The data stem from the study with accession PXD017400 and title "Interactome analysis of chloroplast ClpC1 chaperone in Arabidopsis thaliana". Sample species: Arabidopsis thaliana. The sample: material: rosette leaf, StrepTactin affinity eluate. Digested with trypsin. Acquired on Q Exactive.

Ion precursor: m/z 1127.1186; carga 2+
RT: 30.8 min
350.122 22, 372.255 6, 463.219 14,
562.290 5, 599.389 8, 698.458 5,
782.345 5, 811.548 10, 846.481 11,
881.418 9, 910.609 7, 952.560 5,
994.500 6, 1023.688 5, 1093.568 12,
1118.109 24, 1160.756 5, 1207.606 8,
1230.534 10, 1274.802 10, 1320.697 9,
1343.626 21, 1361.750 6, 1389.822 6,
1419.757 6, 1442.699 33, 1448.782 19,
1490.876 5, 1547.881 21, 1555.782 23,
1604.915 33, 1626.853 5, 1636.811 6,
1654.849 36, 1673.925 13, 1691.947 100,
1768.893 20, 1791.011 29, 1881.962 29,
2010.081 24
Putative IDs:
  GYELVSGGTDNHLVLVNLKPK (very strong)
PTMs: none
Chemical formula: C101H165N27O31
Calculated mass: 2252.2165 Da
Precursor mass error: +2.7 ppm
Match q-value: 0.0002
Peak assignments: 372.255 = y_3 | 599.389 = y_5 | 698.458 = y_6 | 811.548 = y_7 | 910.609 = y_8 | 1023.688 = y_9 | 1160.756 = y_10 | 1274.802 = y_11 | 1389.822 = y_12 | 1490.876 = y_13 | 1547.881 = y_14 | 1604.915 = y_15 | 1691.947 = y_16 | 846.481 = y_16++ | 1791.011 = y_17 | 952.560 = y_18++ | 463.219 = b_4 | 562.290 = b_5 | 1230.534 = b_12 | 1343.626 = b_13 | 1442.699 = b_14 | 1555.782 = b_15 | 1654.849 = b_16 | 1768.893 = b_17 | 1881.962 = b_18 | 2010.081 = b_19 | 1673.925 = y_16-H2O | 1636.811 = b_16-H2O | 1626.853 = a_16 | 1118.109 = precursor-H2O++